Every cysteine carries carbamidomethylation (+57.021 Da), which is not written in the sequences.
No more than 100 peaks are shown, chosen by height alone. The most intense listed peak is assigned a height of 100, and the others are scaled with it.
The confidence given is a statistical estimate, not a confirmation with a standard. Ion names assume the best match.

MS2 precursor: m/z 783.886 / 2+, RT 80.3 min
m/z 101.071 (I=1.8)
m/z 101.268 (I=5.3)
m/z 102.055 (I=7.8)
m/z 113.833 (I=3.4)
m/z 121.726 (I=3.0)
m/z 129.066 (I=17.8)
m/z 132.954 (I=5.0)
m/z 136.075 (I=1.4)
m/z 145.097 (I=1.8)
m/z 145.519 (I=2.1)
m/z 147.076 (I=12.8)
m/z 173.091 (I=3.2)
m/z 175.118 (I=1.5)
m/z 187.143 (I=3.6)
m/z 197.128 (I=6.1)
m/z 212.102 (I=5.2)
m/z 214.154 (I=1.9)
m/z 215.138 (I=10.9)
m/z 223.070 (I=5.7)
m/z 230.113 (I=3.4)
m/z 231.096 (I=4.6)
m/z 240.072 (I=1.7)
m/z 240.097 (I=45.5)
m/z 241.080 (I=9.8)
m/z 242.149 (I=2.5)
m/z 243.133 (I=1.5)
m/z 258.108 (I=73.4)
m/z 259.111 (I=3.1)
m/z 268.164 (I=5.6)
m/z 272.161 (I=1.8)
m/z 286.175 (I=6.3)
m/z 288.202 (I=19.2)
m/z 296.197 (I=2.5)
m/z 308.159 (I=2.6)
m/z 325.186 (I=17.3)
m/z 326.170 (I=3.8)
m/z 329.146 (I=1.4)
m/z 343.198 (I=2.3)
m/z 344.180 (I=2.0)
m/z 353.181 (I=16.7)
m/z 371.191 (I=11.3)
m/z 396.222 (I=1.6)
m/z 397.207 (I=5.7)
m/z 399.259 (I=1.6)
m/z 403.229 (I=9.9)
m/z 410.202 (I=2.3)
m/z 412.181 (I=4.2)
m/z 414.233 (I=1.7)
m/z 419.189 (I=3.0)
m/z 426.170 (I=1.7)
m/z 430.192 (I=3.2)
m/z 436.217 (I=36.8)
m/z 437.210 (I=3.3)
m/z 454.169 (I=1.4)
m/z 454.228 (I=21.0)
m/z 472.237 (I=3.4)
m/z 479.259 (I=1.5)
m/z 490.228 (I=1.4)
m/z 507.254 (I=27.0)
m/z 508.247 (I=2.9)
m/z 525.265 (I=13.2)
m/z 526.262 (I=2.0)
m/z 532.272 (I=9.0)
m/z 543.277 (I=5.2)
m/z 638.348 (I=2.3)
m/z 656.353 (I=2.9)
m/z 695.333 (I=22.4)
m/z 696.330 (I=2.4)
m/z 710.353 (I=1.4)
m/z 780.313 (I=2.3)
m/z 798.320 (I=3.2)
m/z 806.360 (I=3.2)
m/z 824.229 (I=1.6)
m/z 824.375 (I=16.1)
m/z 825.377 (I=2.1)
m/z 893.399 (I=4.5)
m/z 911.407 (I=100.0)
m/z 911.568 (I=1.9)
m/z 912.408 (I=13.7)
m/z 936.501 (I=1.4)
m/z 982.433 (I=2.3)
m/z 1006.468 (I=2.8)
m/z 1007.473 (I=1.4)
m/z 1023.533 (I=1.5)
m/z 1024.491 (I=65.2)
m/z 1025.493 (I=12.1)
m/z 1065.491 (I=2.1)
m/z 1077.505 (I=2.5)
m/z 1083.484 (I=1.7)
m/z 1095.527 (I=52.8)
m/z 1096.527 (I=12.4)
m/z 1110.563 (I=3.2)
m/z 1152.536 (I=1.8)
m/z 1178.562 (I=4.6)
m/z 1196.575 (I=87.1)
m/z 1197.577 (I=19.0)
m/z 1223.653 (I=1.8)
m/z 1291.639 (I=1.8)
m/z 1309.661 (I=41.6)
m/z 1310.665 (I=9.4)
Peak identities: y2 = 288.202; y3 = 403.229; y4 = 532.272; y5 = 695.333; y6 = 824.375; y7 = 911.407; y8 = 1024.491; y9 = 1095.527; y10 = 1196.575; y11 = 1309.661; b2 = 258.108; b3 = 371.191; b4 = 472.237; b5 = 543.277; b6 = 656.353; y6-18 = 806.360; y7-18 = 893.399; y10-18 = 1178.562; y11-18 = 1291.639; y12-18^2 = 710.353; b2-18 = 240.097; b2-17 = 241.080; b3-18 = 353.181; b4-18 = 454.228; b5-18 = 525.265; b6-18 = 638.348; a1 = 102.055; a2 = 230.113; a3 = 343.198; int TA-28 = 145.097; int TA = 173.091; int IT-28 = 187.143; int IT-18 = 197.128; int QI-28 = 214.154; int IT = 215.138; int QI = 242.149; int ITA-18 = 268.164; int ALS = 272.161; int ITA = 286.175; int ITAL = 399.259; int QITA = 414.233; imm(Q) = 101.071; imm(Y) = 136.075; b2 iso1 = 259.111; y5 iso1 = 696.330; y6 iso1 = 825.377; y7 iso1 = 912.408; y8 iso1 = 1025.493; y9 iso1 = 1096.527; y10 iso1 = 1197.577; y11 iso1 = 1310.665
Possible sequences: {"EQITALSEYEDRL": "very strong"}
Modifications: none
Intensity explained: 77%
Backbone bonds with an ion: 10 of 12
Protein match: Tr-type G domain-containing protein (AXG93_1040s1360, A0A176VGF7)
Taxon: Marchantia polymorpha
Measured neutral mass: 1565.757 Da
Residues whose order the peaks leave open: E1-Q2, R12-L13

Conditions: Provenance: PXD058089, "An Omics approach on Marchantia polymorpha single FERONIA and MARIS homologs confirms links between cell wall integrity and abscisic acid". The sample was obtained from Marchantia polymorpha. Sample conditions: run type: fraction series; material: thallus with rhizoids; pooled conditions: Tak-1, Tak-2, Mpfer-1, Mpmri-1; extract: strong cation exchange fractionation; fraction: SCX fraction 5. The protease here was trypsin. MS/MS on Q Exactive Plus, fragmentation by HCD.